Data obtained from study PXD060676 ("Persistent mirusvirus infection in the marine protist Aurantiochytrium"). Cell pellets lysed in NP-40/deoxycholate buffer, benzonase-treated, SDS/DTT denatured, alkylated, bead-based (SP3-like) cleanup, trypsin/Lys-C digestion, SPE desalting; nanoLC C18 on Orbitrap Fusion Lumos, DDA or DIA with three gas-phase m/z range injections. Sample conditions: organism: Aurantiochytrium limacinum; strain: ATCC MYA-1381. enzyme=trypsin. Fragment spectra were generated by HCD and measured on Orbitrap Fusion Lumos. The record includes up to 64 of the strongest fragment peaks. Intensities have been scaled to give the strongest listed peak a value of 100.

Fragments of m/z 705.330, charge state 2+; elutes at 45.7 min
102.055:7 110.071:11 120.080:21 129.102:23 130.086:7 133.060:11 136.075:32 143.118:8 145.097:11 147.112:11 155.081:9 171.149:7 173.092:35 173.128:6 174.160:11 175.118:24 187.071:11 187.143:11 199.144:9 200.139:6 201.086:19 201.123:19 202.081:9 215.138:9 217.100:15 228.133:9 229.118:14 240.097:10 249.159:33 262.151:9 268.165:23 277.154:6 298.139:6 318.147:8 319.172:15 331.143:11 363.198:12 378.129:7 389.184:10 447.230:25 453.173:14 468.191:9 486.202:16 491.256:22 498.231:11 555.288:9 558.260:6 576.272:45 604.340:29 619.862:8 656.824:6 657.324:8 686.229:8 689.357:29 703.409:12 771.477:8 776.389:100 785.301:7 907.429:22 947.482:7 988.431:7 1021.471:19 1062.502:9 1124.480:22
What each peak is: {"102.06": "immonium E", "145.10": "a2", "155.08": "b2-H2O", "173.09": "b2", "173.13": "SI-CO internal", "175.12": "y1", "187.14": "TL-CO internal", "201.12": "SI internal", "215.14": "TL internal", "217.10": "LC internal", "262.15": "y2", "268.17": "b3-H2O", "318.15": "TLC internal", "319.17": "y3", "331.14": "LCN internal", "389.18": "b4", "447.23": "y4", "486.20": "b5-NH3", "558.26": "y5-H2O", "576.27": "y5", "689.36": "y6", "776.39": "y7", "907.43": "y8", "1021.47": "y9", "1124.48": "y10"}
Sequence: ATLCNMSIEQGSR
Confidence in the match: confident
Molecular formula: C55H96N18O21S2; Theoretical neutral mass: 1408.6439 Da; Explained intensity: 52%; Bond coverage: 11 of 12; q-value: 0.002; Observed mass: 1408.645 Da; Order not fixed by the main ion series: A1-T2